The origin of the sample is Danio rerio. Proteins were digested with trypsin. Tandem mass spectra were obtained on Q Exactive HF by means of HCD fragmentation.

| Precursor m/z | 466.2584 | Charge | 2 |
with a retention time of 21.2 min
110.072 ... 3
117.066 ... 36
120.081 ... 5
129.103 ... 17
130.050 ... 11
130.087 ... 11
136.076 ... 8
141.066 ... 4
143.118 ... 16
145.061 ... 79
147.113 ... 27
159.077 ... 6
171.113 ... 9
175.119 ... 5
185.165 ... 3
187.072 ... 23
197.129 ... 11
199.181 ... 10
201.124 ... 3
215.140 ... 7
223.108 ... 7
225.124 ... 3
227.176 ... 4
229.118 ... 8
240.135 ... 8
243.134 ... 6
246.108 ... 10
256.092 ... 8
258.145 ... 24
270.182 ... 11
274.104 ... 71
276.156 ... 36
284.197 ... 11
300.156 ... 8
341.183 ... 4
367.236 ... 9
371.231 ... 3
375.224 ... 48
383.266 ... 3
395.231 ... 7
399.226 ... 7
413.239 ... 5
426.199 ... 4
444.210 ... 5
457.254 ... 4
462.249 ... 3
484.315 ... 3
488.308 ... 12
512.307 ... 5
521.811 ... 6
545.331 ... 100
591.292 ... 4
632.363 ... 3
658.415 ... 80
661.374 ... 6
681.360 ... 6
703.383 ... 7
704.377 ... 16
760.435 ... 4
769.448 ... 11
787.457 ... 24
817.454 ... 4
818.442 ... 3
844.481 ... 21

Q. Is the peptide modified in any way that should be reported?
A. Nope.

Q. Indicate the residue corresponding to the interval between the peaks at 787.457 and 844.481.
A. Delta = 57.024; match: glycine (G) (residue mass 57.021).

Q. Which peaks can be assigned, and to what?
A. y5 = 545.33, y6 = 658.42, b2 = 145.06, b3 = 274.10, y3 = 375.22, y2 = 276.16, a2 = 117.07, y1 = 147.11, y7 = 787.46, y2-H2O = 258.15, int GE = 187.07, y8 = 844.48, y1-H2O = 129.10, int LG-CO = 143.12, y4 = 488.31, int GIV = 270.18, y1-NH3 = 130.09, int LGI = 284.20, y7-H2O = 769.45, a3 = 246.11, int LG = 171.11, b3-H2O = 256.09, int VE = 229.12, int GEL = 300.16, int GIVE = 399.23, int EL-CO = 215.14, int EL = 243.13, int GE-CO = 159.08, b5 = 444.21, int ELGI = 413.24, b5-H2O = 426.20, prec-H2O^2+ = 457.25, int VE-CO = 201.12, int EL-H2O = 225.12, int LGIV = 383.27

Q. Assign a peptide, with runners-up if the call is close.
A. SGELGIVEK (almost certain)

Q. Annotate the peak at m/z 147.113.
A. The signal at m/z 147.113 corresponds to y1, namely the last residue (K), charge 1+.